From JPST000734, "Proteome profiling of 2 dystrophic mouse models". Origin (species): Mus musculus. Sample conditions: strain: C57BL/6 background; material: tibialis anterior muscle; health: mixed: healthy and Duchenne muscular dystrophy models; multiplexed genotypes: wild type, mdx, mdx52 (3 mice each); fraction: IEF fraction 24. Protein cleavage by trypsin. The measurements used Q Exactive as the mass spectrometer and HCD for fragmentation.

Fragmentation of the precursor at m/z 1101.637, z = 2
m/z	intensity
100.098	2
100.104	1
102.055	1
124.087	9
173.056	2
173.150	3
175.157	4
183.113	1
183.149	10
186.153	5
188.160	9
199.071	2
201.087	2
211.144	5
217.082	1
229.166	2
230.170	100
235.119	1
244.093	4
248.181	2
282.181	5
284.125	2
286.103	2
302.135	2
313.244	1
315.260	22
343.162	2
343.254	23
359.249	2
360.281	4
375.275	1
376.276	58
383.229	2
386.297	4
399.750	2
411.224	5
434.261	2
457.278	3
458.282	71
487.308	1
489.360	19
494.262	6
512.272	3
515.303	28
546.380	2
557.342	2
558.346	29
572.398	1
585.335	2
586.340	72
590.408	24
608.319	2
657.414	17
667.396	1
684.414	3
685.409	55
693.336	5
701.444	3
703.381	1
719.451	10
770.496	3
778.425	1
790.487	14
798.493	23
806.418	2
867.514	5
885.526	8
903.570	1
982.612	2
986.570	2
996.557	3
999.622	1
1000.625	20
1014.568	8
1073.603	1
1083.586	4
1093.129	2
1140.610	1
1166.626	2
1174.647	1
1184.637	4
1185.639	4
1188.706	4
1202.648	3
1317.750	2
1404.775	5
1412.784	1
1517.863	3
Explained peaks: y1 = 376.276, y2 = 489.360, y3 = 590.408, y4 = 719.451, y5 = 790.487, y6 = 903.570, y7 = 1000.625, y9 = 1188.706, y10 = 1317.750, y11 = 1404.775, y12 = 1517.863, b1 = 343.254, b2 = 458.282, b3 = 515.303, b4 = 586.340, b5 = 685.409, b6 = 798.493, b7 = 885.526, b8 = 1014.568, b10 = 1202.648, b12 = 1412.784, y1-NH3 = 359.249, y3-H2O = 572.398, y4-H2O = 701.444, y7-H2O = 982.612, b5-H2O = 667.396, b7-H2O = 867.514, b8-H2O = 996.557, b9-H2O = 1083.586, b10-H2O = 1184.637, a1 = 315.260, a3 = 487.308, a4 = 558.346, a5 = 657.414, a6 = 770.496, a8 = 986.570, a10 = 1174.647, prec-NH3(2+) = 1093.129, internal DG = 173.056, internal PI-CO = 183.149, internal SE-H2O = 199.071, internal AE = 201.087, internal PI = 211.144, internal SE = 217.082, internal DGA = 244.093, internal PIA = 282.181, internal AET-H2O = 284.125, internal AET = 302.135, internal DGAV = 343.162, internal TPIA = 383.229, internal PIAE = 411.224, internal PIAET = 512.272, imm(E) = 102.055, whole tag = 230.170, b10-H2O isotope = 1185.639
Assignment: (+229.16)-IDGAVISESTPIAETIK(+229.16) 99%
Modified residues: a TMT 6/10/11-plex tag on the N-terminus and a TMT 6/10/11-plex tag on K17
Elemental formula: C92[13C]8H170N20[15N]2O32
Bonds covered: 15 of 16
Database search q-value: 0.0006
Taxon: Mus musculus
Neutral mass: 2201.259 Da
Order not shown by the fragments: S9-T10